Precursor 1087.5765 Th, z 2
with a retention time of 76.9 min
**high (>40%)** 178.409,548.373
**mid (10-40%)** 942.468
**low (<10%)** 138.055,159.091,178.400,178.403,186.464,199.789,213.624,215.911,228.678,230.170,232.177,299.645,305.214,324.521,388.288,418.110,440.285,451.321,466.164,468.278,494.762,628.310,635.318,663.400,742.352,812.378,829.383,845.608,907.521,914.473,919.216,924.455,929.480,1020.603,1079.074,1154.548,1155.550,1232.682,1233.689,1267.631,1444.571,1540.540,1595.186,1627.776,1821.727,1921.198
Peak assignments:
y_2 548.373
b_5 942.468
b_4 829.383
b_7 isotope 1155.550
y_5 907.521
b_7 1154.548
b_8 1267.631
b_1 468.278
a_5 914.473
y_8 isotope 1233.689
y_8 1232.682
y_3 663.400
y_1 451.321
b_5-H2O 924.455
b_3 742.352
y_6 1020.603
whole tag 305.214
a_1 440.285
b_2 628.310
Proposed sequence: (tmtpro)-YC(cam)NSLPDIPFDPK(tmtpro)
Chance of being right: 99%
Could also be: nothing close
Modified residues: a TMTpro tag on the N-terminus, carbamidomethylation on C2 and a TMTpro tag on K13; Molecular formula: C87[13C]14H154N18[15N]4O28S; Calculated monoisotopic mass: 2173.1375 Da; Mass error: +0.4 ppm; Explained intensity: 46%; Bonds covered: 10 of 12; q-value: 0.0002; From protein: RNA polymerase II-associated factor 1 homolog (PAF1, Q8N7H5); Position in protein: 35-47

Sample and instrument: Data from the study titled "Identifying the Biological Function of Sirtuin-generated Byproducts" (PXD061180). Organism: Homo sapiens. Proteolysis: trypsin. Acquisition: HCD on Orbitrap Fusion Lumos.